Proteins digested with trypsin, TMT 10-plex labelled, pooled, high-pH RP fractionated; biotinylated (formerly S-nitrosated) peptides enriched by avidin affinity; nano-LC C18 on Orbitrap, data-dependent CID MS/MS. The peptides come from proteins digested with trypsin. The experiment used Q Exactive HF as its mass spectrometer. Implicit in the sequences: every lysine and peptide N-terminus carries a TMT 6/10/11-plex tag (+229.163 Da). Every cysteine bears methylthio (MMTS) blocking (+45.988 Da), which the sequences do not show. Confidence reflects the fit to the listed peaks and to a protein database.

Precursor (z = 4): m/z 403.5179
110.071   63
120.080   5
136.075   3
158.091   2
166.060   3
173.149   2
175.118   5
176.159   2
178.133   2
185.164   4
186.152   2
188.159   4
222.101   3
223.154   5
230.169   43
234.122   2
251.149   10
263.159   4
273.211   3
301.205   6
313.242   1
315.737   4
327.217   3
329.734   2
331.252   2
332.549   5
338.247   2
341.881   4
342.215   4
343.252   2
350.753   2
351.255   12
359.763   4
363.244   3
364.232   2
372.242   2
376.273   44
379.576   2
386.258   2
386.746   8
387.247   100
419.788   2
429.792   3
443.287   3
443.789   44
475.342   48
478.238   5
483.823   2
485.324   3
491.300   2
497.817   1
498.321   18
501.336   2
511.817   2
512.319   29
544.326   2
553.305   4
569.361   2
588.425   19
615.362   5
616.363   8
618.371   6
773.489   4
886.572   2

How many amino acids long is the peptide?
It contains 8 residues.

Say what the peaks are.
  110.071 imm. H
  223.154 internal LH-CO
  230.169 tag ion
  251.149 internal LH
  273.211 a1
  301.205 b1
  329.734 b2 2+
  341.881 b5 3+
  342.215 b5 3+ iso1
  363.244 y4 2+
  364.232 internal LHL
  376.273 y1
  379.576 b6 3+
  387.247 b3 2+
  419.788 y5 2+
  443.789 b4 2+
  475.342 y2
  512.319 b5 2+
  588.425 y3
  773.489 b3
  886.572 b4

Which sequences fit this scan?
AKDLHLVK [very high, 99%]

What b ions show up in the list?
b1, b2, b3, b4, b5 and b6.

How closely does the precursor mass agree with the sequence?
The expected m/z is 403.5195, making the error -3.9 ppm.